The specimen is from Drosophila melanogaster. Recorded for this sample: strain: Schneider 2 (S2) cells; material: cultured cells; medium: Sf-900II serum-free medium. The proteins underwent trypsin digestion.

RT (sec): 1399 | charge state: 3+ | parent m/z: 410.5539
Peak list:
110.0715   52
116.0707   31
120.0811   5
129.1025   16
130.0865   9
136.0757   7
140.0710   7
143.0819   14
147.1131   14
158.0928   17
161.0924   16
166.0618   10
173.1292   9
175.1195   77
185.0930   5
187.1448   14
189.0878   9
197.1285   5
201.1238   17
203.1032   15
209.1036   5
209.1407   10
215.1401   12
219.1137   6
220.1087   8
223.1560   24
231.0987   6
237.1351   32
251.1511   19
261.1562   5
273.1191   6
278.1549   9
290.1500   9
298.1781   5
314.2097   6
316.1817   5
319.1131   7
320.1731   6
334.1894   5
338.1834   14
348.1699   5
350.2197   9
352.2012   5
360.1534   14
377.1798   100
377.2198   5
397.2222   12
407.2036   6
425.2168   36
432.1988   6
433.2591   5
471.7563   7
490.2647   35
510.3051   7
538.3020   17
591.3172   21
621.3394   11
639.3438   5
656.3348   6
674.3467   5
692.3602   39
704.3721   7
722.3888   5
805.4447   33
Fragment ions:
immonium H: 110.0715
y_1-NH3: 158.0928
a_2: 161.0924
int(TV-CO): 173.1292
y_1: 175.1195
int(TT-H2O): 185.0930
int(IT-CO): 187.1448
b_2: 189.0878
int(IT-H2O): 197.1285
int(TV): 201.1238
int(TT): 203.1032
int(VH-CO): 209.1407
int(IT): 215.1401
int(HI-CO): 223.1560
int(VH): 237.1351
int(HI): 251.1511
y_2-NH3: 273.1191
y_2: 290.1500
int(TVH-H2O): 320.1731
int(HIT-H2O): 334.1894
int(TVH): 338.1834
int(VHI): 350.2197
int(HIT): 352.2012
y_3-NH3: 360.1534
y_3: 377.1798
a_4: 397.2222
b_4-H2O: 407.2036
b_4: 425.2168
y_8(2+): 471.7563
y_4: 490.2647
a_5: 510.3051
b_5: 538.3020
y_5: 591.3172
b_6-H2O: 621.3394
b_6: 639.3438
y_6-H2O: 674.3467
y_6: 692.3602
b_7-H2O: 722.3888
y_7: 805.4447
Interpretation: STVHITTISDR, very high, 99%
Elemental formula: C51H88N16O19
Theoretical neutral mass: 1228.6412 Da
Precursor mass error: -1.1 ppm
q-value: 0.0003